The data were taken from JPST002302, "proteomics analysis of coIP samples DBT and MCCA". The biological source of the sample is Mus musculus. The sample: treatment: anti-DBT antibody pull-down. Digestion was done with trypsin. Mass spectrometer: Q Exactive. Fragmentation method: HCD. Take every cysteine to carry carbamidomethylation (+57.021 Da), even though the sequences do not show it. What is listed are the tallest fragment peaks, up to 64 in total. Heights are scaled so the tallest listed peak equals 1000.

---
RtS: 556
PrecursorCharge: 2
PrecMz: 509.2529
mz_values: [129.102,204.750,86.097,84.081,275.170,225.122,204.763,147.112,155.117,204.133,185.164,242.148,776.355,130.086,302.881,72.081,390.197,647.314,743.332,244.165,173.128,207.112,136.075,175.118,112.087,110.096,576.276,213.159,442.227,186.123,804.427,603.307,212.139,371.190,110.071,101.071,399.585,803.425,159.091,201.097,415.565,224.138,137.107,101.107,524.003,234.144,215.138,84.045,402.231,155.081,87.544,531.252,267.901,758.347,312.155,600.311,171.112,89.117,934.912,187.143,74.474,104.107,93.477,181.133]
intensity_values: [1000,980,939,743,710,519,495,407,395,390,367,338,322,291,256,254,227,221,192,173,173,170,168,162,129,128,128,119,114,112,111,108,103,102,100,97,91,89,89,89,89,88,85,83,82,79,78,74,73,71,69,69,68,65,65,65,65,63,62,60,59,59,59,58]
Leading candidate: [+26.0157]-SKEAWDAGK - 0.90
Mods: an acetaldehyde adduct on the N-terminus; Calculated mass: 1016.4927 Da; Error: -1.4 ppm; Matched intensity: 47%; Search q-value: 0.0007; From protein: Acetyl-CoA acetyltransferase, mitochondrial (Acat1, Q8QZT1); Order not shown by the fragments: S1-K2
Fragment assignments: y1 at 147.112, y2 at 204.133, y3 at 275.170, y4 at 390.197, y5 at 576.276, y6 at 647.314, y7 at 776.355, b2 at 242.148, b3 at 371.190, b4 at 442.227, b6 at 743.332, y1-H2O at 129.102, y1-NH3 at 130.086, y2-H2O at 186.123, y7-H2O at 758.347, b2-H2O at 224.138, b2-NH3 at 225.122, Imm-E-H2O at 84.045, Imm-K-NH3 at 84.081, Imm-K at 101.107, Imm-W at 159.091